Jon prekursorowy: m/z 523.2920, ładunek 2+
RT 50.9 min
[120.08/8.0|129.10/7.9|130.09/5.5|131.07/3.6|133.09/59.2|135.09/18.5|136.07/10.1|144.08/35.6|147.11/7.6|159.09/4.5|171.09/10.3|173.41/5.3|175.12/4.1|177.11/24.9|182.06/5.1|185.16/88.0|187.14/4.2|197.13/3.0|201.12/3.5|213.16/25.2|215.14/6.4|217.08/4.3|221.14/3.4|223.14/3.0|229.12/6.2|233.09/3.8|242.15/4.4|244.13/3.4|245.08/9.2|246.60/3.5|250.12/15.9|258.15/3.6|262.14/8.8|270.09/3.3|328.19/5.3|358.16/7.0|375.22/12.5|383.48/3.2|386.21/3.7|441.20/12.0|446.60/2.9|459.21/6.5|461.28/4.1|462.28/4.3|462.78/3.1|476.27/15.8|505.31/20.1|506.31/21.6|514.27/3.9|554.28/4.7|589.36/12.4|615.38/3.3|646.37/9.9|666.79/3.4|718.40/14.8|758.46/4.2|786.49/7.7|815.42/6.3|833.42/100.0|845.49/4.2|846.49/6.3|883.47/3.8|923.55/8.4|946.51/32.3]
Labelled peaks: 147.11 = y1 +K, 262.14 = y2 +S(+27.99), 375.22 = y3 +L, 476.27 = y4 +T, 589.36 = y5 +L, 718.40 = y6 +E, 833.42 = y7 +D, 946.51 = y8 +L, 213.16 = b2 +VL, 328.19 = b3 +D, 129.10 = y1-H2O, 130.09 = y1-NH3, 244.13 = y2-H2O, 815.42 = y7-H2O, 185.16 = a2, 187.14 = internal LT-CO, 197.13 = internal LT-H2O, 201.12 = internal LD-CO, 215.14 = internal LT, 217.08 = internal DE-CO, 229.12 = internal LD, 245.08 = internal DE, 358.16 = internal LDE, 459.21 = internal DELT
Call: VLDELTLS(+27.99)K
Estimated confidence: probable, 90%
Formula: C46H80N10O17; Monoisotopic mass: 1044.5703 Da; Error: -0.8 ppm; Cleavages seen: 8 of 8; Neutral mass: 1044.569 Da; Residues whose order the peaks leave open: none

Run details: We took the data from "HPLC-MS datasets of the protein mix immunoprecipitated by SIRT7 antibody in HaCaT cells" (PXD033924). Sample organism: Homo sapiens. Sample conditions: strain: HaCaT; material: keratinocyte cell lysate; medium: DMEM with 10% fetal bovine serum. Peptides were generated by digestion with trypsin. Spectra were recorded on Orbitrap Fusion using HCD fragmentation.